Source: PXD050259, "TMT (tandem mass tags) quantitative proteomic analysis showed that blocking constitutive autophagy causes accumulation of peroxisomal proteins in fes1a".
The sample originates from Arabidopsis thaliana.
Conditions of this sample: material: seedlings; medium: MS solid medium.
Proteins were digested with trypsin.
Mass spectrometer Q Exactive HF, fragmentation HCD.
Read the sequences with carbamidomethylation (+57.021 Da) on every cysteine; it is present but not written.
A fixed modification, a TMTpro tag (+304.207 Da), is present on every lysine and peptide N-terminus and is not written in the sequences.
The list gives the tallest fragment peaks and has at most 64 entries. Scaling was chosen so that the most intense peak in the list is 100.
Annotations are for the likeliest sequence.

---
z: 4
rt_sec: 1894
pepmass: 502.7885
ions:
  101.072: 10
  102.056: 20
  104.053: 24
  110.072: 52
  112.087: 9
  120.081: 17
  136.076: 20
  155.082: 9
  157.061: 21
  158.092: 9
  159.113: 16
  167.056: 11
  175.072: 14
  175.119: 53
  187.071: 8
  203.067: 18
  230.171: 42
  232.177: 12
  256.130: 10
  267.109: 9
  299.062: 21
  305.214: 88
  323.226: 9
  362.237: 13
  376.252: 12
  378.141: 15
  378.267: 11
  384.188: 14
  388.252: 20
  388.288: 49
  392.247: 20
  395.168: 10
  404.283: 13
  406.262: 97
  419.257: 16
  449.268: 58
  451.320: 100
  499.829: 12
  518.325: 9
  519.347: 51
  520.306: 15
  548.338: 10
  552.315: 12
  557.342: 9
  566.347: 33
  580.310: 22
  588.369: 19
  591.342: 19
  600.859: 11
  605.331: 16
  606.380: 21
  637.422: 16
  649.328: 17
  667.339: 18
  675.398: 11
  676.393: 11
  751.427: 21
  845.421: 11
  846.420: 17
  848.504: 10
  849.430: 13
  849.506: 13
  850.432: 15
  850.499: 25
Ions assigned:
451.320  y1
566.347  y2
499.829  y3^2+
557.342  y4^2+
600.859  y5^2+
406.262  b1
519.347  b2
606.380  b3
548.338  y2-18
588.369  b3-18
675.398  b4-18
378.267  a1
305.214  tag ion
Hits:
1. TLSSDSDKDK [99%]
Formula: C67[13C]21H149N15[15N]6O30 | Monoisotopic mass: 2007.1306 Da | Share of listed intensity explained: 34% | Cleavages seen: 8 of 9 | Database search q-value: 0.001 | Neutral mass: 2007.125 Da